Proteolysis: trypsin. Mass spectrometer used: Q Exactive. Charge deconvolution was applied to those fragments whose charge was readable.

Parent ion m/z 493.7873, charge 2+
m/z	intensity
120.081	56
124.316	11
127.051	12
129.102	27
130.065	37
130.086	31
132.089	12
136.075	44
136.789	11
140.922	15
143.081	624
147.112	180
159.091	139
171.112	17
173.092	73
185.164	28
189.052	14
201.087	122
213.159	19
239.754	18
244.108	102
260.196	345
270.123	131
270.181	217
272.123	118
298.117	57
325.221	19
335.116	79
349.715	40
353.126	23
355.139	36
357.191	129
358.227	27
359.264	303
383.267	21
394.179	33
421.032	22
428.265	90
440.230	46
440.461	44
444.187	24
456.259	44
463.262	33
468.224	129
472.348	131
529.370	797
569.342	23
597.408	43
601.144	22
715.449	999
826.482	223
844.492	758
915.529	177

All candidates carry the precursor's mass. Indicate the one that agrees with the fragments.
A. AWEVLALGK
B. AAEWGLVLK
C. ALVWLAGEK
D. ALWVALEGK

B
b and y ions matched: 2 for A, 11 for B, 2 for C and 2 for D.

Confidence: secure, 99%
Assignments: 147.112 is y1; 260.196 is y2; 359.264 is y3; 472.348 is y4; 529.370 is y5; 715.449 is y6; 358.227 is y6++; 844.492 is y7; 915.529 is y8; 143.081 is b2; 272.123 is b3; 129.102 is y1-H2O; 130.086 is y1-NH3; 349.715 is y6-NH3++; 826.482 is y7-H2O; 171.112 is int(GL); 173.092 is int(AE-CO); 185.164 is int(LV-CO); 201.087 is int(AE); 213.159 is int(LV); 244.108 is int(WG); 270.181 is int(GLV); 357.191 is int(WGL); 383.267 is int(GLVL); 444.187 is int(AEWG); 456.259 is int(WGLV); 159.091 is immonium W